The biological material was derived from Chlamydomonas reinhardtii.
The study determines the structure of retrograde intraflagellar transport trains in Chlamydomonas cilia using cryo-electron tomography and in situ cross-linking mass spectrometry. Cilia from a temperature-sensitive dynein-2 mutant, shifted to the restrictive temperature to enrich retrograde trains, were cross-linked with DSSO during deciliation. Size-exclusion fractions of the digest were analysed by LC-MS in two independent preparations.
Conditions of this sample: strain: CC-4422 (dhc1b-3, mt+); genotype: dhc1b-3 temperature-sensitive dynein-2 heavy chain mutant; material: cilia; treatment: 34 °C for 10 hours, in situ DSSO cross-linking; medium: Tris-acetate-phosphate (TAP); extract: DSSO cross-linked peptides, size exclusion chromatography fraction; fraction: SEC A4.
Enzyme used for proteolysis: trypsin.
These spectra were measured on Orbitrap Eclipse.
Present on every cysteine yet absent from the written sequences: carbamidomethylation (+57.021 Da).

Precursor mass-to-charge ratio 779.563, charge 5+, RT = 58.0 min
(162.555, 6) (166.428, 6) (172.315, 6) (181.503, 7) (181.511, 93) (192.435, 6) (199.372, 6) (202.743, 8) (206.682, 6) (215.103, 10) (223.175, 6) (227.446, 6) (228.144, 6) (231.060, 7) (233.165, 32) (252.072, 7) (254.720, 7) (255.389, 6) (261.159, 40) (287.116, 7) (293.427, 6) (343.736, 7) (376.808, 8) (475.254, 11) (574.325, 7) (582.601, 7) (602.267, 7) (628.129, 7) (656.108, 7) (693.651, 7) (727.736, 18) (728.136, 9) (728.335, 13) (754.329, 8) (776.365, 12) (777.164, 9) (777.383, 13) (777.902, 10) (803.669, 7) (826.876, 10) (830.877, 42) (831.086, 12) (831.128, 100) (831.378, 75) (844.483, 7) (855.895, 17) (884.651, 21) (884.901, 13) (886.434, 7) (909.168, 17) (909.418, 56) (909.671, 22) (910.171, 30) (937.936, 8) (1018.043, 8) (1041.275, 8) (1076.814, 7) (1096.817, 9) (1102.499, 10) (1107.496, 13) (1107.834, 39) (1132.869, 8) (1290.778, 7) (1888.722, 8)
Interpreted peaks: 261.159 b2 | 1107.834 y28³⁺ M+1 | 233.165 a2 | 1107.496 y28³⁺ | 777.383 y7 | 475.254 b4 | 754.329 y13²⁺ | 886.434 b15²⁺ | 574.325 b5
First choice: FLVDVPNMEEVVRENIAYHMAYAHQCVSEASER
Posterior probability: 0.60
Other candidates: something unlisted (confidence 0.40)